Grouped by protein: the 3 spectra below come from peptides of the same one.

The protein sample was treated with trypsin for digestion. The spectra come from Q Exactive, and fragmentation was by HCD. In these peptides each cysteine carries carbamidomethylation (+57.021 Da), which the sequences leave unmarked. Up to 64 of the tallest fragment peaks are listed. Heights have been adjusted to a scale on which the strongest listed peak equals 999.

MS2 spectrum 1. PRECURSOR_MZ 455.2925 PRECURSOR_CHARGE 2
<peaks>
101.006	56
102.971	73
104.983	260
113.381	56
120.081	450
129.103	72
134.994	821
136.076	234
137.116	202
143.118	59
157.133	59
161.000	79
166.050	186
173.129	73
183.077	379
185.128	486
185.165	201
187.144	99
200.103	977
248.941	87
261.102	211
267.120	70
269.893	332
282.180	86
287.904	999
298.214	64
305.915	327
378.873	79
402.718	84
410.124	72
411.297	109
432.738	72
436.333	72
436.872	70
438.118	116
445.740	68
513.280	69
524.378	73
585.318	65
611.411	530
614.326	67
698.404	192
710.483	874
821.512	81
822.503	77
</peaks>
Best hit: AQVSLLIR(+10)
Assignment confidence: 99%
Matched peaks: 185.13 y1 | 298.21 y2 | 411.30 y3 | 524.38 y4 | 611.41 y5 | 710.48 y6 | 200.10 b2 | 821.51 y7-NH3 | 183.08 b2-NH3

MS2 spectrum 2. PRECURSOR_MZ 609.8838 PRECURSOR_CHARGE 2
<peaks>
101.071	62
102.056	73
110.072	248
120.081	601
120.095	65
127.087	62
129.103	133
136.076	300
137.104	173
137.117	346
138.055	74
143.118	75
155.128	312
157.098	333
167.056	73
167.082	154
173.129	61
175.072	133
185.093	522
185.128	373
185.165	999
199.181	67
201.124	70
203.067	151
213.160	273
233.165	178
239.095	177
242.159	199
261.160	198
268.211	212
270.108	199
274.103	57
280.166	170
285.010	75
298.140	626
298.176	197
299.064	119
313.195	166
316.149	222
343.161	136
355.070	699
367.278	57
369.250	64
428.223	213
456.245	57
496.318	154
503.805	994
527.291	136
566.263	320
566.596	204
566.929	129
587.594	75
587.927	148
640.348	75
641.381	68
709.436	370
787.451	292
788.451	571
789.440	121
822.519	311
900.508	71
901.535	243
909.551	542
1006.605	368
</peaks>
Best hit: VLPSIVNEVLK(+8)
Assignment confidence: 99%
Matched peaks: 155.13 y1 | 268.21 y2 | 367.28 y3 | 496.32 y4 | 709.44 y6 | 822.52 y7 | 909.55 y8 | 1006.61 y9 | 503.81 y9^2 | 213.16 b2 | 137.12 y1-H2O | 185.17 a2 | 280.17 LPS-H2O internal | 298.18 LPS internal | 343.16 VNE internal | 456.25 IVNE internal | 102.06 immonium E

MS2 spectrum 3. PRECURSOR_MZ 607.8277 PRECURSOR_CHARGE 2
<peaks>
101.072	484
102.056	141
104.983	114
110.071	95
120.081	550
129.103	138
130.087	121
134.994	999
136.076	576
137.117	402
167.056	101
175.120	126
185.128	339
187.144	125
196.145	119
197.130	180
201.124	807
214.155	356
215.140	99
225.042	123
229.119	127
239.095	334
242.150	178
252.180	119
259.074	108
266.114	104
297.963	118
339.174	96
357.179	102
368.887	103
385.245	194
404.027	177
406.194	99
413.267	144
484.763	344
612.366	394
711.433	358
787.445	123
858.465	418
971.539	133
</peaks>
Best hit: DLQM(ox)VNISLR(+10)
Assignment confidence: 99%
Matched peaks: 185.13 y1 | 385.25 y3 | 612.37 y5 | 711.43 y6 | 858.47 y7 | 229.12 b2 | 357.18 b3 | 484.76 y8-H2O^2 | 201.12 a2 | 101.07 immonium Q

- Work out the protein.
  Prohibitin-2 (PHB2, Q99623, Homo sapiens).

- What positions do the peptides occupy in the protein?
  DLQMVNISLR (98-107), VLPSIVNEVLK (132-142), AQVSLLIR (158-165).

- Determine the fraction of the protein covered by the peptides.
  10% coverage, from 29 of 299 residues.